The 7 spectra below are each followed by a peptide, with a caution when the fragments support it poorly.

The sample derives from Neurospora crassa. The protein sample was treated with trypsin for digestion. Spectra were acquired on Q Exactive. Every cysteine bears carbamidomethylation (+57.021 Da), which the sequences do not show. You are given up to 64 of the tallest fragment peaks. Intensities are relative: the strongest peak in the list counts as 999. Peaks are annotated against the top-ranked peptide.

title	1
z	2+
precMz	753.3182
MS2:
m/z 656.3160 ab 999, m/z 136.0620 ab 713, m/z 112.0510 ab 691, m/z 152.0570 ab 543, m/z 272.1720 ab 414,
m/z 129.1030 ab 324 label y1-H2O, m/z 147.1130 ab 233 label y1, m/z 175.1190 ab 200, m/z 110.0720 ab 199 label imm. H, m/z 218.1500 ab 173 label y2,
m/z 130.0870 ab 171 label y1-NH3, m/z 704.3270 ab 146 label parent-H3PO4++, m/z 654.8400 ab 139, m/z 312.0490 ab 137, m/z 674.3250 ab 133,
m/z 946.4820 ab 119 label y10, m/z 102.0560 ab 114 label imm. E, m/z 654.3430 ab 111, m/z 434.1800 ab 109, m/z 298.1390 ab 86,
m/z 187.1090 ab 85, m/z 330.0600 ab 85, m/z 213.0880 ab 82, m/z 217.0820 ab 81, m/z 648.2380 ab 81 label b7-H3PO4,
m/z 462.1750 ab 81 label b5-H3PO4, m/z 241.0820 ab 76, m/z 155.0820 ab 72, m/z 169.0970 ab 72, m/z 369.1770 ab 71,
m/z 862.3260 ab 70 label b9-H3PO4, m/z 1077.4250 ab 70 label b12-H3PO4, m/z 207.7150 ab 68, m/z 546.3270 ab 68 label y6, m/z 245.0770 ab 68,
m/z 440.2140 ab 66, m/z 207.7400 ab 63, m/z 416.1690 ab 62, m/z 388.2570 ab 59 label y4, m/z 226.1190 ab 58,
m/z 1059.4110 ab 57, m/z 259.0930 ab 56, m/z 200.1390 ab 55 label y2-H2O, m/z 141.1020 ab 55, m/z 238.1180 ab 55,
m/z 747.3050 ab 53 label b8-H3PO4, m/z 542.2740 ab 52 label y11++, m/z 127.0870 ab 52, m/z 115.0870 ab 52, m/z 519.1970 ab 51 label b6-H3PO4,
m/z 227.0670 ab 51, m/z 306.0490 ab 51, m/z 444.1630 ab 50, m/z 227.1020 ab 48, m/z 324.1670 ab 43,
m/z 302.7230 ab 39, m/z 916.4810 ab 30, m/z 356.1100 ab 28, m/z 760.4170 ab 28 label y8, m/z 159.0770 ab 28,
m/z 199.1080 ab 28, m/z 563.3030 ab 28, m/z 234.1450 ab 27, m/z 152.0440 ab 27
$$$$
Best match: [Gln->pyro-Glu]-QGSS[Phospho]HGEVDASGLAK
How sure: 0.80
Alternatives: [Gln->pyro-Glu]-QGS[Phospho]SHGEVDASGLAK (0.15)
The site of the modification is ambiguous.

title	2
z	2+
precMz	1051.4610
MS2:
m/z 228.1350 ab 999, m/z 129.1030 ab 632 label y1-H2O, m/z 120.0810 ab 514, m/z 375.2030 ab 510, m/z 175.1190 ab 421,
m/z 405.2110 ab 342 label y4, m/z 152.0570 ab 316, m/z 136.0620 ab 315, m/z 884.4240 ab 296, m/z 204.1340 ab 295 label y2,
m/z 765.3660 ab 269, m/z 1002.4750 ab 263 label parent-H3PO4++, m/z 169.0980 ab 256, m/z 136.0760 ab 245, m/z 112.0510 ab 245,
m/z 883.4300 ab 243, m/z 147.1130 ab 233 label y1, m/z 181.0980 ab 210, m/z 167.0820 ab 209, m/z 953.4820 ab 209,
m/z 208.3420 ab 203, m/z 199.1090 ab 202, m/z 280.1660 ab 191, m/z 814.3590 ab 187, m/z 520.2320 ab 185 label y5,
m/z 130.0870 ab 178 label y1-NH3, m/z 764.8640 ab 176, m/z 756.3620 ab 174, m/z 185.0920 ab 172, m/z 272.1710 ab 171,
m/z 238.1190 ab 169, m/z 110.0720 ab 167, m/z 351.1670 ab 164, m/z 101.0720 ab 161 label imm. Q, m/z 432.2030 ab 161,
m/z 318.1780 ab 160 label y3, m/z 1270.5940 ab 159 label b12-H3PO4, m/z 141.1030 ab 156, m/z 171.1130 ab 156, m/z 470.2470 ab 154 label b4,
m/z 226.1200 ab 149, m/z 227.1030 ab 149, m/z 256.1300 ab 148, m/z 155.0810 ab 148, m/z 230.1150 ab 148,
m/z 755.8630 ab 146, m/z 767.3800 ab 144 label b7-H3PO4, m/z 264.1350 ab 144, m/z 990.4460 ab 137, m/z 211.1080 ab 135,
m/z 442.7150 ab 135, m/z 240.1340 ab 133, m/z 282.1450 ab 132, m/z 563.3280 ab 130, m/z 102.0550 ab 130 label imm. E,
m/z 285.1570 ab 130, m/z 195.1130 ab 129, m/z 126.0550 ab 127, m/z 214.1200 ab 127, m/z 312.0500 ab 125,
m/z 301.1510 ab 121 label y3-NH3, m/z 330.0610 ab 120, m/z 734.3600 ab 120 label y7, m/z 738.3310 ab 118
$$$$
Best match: NAQRVES[Phospho]GISMDTLDSNGK
How sure: 0.60
Alternatives: NAQRVESGIS[Phospho]MDTLDSNGK (0.25)
The site of the modification is ambiguous.

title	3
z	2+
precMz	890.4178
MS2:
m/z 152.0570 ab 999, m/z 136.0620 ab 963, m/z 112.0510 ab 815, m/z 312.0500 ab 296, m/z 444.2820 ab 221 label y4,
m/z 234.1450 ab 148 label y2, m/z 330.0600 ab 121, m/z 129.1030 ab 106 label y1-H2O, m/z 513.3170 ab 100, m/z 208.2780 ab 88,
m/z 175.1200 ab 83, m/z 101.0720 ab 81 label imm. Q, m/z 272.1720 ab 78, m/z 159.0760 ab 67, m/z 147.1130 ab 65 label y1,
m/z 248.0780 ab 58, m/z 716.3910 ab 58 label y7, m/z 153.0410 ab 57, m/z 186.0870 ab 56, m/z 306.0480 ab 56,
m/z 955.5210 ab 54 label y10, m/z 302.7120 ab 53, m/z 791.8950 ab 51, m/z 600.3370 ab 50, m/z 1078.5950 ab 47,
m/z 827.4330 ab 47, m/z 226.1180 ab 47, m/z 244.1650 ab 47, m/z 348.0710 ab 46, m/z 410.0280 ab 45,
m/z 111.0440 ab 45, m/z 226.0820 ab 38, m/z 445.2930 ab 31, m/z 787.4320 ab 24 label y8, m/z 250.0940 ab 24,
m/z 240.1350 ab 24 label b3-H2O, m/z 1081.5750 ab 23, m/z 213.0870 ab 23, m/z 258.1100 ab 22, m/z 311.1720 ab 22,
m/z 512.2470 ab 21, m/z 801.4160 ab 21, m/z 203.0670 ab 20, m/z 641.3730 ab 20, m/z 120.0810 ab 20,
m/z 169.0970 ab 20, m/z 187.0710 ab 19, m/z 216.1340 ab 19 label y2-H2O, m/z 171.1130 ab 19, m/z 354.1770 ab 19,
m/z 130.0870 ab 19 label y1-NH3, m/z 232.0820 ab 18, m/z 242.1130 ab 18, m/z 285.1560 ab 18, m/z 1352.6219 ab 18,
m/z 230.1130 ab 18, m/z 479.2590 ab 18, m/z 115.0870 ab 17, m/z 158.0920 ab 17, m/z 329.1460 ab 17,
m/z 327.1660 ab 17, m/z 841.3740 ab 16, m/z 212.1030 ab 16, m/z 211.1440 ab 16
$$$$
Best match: SGIGTGQGS[Phospho]PAASGQPISK
How sure: 0.85

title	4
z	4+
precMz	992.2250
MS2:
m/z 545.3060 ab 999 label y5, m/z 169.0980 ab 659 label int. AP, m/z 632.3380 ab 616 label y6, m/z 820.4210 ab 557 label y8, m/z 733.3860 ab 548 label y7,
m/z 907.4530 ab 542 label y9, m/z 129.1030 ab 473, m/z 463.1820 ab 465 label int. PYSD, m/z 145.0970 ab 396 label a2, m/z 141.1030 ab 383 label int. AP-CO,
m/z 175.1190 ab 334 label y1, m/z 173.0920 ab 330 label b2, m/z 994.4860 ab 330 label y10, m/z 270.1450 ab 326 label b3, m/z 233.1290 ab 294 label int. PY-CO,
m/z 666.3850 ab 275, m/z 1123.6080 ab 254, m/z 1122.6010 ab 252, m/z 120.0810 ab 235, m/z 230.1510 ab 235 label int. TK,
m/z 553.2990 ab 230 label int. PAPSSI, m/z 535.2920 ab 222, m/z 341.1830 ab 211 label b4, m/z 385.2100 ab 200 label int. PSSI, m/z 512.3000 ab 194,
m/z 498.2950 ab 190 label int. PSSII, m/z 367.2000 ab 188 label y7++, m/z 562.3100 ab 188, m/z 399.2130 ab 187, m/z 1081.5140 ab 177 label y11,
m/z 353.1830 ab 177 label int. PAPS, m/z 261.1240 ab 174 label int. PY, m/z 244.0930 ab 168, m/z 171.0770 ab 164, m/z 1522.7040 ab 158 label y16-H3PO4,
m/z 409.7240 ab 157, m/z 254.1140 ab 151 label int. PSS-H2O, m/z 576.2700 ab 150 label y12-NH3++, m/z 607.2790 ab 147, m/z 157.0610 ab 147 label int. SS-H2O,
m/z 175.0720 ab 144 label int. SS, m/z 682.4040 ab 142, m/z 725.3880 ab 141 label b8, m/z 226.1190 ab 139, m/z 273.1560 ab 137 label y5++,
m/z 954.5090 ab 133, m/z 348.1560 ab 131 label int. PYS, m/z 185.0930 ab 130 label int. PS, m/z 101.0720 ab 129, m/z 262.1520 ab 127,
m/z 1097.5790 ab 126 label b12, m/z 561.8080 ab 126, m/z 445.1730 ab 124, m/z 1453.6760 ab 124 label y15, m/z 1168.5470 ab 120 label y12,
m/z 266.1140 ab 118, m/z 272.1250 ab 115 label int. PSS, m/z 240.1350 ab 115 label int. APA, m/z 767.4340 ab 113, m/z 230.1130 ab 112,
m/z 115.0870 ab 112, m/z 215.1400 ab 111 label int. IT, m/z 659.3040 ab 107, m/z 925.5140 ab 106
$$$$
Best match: TAPAPSSIITSAPYSDLTETLTKS[Phospho]PTSSSSSSTSPATTR
How sure: 0.50
Alternatives: TAPAPSSIITSAPYS[Phospho]DLTETLTKSPTSSSSSSTSPATTR (0.10); TAPAPSSIITSAPYSDLT[Phospho]ETLTKSPTSSSSSSTSPATTR (0.05); TAPAPSSIITSAPYSDLTET[Phospho]LTKSPTSSSSSSTSPATTR (0.05)
The site of the modification is ambiguous.

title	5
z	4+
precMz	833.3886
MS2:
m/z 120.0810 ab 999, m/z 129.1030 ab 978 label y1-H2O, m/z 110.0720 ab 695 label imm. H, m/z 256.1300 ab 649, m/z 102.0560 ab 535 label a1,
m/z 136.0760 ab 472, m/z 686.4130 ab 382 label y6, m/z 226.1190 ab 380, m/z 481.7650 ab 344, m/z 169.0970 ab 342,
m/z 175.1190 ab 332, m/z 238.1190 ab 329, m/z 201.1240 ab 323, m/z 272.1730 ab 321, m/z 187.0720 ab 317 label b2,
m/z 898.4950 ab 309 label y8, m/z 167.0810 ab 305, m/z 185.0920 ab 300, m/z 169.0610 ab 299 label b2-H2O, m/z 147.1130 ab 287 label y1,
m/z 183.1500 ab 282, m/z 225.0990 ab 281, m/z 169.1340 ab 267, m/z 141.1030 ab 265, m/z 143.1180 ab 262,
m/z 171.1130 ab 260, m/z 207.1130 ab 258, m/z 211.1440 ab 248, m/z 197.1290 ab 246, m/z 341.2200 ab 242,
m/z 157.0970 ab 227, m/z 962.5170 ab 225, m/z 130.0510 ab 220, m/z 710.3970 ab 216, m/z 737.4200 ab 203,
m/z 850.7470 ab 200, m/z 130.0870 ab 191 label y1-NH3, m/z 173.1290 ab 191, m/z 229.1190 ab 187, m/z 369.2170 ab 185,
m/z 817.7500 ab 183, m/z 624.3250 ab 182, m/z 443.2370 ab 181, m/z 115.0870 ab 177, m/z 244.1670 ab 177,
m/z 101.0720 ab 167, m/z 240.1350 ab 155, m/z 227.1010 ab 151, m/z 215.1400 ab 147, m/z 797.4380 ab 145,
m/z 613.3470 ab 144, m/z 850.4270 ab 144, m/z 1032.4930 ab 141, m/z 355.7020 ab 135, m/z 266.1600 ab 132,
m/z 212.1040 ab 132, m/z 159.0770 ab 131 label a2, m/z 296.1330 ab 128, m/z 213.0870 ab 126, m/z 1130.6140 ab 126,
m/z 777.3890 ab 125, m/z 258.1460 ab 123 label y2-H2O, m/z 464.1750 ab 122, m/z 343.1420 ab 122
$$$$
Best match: EGEPS[Phospho]ALPVSS[Phospho]HGGSTKGDTIHKPDPLSLEK
How sure: 0.15
Alternatives: EGEPS[Phospho]ALPVSSHGGS[Phospho]TKGDTIHKPDPLSLEK (0.10); EGEPS[Phospho]ALPVS[Phospho]SHGGSTKGDTIHKPDPLSLEK (0.10); EGEPS[Phospho]ALPVSSHGGST[Phospho]KGDTIHKPDPLSLEK (0.10)
The site of the modification is ambiguous.

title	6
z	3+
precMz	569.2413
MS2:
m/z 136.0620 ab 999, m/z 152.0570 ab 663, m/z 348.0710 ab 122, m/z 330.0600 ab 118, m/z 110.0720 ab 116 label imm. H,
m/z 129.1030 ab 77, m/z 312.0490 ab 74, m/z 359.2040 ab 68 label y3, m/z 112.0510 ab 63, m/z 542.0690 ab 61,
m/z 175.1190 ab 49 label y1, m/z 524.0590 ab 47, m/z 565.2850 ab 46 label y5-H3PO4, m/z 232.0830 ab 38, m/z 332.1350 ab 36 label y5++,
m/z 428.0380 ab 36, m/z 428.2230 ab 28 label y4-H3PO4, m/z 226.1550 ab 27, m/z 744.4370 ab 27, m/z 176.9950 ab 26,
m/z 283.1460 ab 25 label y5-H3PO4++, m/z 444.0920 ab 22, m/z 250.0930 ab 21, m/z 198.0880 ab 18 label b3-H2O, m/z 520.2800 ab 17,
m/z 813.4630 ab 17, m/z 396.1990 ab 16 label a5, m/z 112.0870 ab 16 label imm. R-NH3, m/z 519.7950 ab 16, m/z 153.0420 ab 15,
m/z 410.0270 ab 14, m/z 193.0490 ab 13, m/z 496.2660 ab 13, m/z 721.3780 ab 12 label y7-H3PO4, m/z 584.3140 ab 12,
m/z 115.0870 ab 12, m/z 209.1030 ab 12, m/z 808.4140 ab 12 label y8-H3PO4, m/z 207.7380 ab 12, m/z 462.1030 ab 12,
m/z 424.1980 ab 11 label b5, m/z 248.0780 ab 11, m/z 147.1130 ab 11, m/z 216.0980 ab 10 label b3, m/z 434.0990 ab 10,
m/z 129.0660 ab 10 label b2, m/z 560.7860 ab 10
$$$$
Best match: AGSAHGTM[Oxidation]ASGVHS[Phospho]PSR
How sure: 0.90

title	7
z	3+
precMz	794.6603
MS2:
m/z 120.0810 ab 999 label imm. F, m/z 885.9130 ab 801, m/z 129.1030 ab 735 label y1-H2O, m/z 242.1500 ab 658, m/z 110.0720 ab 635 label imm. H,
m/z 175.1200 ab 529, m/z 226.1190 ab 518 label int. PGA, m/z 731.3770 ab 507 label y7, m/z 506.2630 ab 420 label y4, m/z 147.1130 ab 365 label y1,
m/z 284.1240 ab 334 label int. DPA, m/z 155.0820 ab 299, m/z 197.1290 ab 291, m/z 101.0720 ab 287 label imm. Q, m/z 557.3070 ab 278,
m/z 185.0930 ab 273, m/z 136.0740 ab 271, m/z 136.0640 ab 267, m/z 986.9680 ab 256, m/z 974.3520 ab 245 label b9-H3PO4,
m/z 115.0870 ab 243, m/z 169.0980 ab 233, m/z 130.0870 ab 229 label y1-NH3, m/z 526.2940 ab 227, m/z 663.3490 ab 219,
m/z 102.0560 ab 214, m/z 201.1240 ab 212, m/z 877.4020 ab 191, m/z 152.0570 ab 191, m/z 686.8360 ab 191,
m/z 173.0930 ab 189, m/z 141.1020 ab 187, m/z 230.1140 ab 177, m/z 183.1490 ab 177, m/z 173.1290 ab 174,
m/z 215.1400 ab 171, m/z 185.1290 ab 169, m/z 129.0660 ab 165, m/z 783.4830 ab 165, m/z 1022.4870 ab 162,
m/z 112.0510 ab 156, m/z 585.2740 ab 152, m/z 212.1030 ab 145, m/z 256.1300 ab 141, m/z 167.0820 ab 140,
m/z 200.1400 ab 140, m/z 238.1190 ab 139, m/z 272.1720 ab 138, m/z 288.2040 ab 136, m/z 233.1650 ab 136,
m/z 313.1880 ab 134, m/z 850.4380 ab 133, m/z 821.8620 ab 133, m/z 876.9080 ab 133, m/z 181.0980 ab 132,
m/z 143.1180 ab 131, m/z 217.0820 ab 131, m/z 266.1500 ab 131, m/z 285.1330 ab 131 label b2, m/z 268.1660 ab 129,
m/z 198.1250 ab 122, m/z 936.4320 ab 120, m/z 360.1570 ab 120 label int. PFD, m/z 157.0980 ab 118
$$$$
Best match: HFDFADGS[Phospho]DPADAPQPGAPFDK
How sure: 0.60